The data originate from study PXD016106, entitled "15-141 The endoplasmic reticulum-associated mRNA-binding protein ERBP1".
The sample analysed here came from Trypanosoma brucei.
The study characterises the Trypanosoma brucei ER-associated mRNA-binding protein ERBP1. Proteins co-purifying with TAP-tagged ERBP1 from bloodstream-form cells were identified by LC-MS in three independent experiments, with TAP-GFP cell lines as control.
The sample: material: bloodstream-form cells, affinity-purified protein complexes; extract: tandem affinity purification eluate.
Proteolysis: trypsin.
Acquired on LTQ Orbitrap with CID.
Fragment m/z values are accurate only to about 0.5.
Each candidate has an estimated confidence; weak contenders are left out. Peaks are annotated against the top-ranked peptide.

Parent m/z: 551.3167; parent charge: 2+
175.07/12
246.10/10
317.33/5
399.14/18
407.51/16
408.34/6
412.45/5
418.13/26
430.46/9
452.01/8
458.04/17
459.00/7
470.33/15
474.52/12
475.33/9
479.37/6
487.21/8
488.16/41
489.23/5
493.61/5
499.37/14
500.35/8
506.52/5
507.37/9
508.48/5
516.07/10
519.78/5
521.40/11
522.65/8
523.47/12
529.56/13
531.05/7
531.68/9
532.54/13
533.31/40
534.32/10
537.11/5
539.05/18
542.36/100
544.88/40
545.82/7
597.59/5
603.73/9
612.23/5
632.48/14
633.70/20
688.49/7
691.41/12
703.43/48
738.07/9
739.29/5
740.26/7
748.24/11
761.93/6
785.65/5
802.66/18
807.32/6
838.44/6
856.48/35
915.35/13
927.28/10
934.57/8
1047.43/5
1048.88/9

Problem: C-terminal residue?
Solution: Arginine, symbol R.

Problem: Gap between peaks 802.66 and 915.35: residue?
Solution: For a gap of 112.69, the match is leucine or isoleucine (L/I), with residue mass 113.08.

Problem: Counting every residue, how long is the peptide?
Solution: Number of residues: 11.

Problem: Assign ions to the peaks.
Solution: 175.07 [y1]; 246.10 [y2]; 317.33 [y3]; 399.14 [b4]; 470.33 [b5]; 542.36 [precursor-H2O^2+]; 632.48 [y6]; 703.43 [y7]; 802.66 [y8]; 838.44 [b9-H2O]; 856.48 [b9]; 915.35 [y9]

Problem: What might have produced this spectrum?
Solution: SVLVATDVAAR, 0.99